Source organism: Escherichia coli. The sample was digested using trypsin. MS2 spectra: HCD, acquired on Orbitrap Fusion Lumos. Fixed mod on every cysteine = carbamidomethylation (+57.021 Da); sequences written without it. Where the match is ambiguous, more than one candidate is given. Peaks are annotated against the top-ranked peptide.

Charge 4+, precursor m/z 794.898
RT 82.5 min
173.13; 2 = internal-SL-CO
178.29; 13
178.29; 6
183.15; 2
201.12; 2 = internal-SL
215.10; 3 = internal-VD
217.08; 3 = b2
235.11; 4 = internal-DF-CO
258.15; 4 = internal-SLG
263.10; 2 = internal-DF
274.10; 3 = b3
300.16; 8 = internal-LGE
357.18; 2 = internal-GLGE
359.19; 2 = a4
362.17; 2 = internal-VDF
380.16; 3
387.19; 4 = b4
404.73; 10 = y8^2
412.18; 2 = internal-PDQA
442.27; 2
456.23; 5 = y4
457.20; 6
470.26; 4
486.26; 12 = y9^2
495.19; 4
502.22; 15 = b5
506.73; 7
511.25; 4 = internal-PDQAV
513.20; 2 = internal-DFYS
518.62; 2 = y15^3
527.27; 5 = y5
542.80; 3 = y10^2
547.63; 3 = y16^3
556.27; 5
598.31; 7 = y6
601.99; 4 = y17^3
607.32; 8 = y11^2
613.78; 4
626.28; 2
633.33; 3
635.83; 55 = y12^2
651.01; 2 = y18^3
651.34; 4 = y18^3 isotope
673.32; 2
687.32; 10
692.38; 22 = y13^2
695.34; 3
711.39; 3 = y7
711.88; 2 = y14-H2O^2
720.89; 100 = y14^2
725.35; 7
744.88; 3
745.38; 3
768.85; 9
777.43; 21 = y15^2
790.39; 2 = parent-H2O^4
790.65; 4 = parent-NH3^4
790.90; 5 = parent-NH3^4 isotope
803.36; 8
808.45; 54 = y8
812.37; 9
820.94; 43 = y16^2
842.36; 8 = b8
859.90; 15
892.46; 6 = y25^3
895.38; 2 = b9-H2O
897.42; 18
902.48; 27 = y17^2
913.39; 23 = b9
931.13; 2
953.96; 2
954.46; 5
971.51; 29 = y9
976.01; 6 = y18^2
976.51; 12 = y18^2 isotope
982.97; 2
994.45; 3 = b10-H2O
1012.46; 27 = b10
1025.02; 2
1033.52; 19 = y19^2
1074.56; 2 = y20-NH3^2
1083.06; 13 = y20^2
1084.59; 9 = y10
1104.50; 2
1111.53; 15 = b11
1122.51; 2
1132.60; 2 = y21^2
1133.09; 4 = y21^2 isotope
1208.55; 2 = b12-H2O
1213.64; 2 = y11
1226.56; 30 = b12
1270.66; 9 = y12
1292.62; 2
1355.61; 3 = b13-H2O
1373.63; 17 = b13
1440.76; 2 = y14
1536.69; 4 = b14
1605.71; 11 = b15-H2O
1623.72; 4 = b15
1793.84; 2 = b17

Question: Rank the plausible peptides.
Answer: {"TDGLDPDQAVVDFYSLGLGEIYPIAASHGR": 0.99}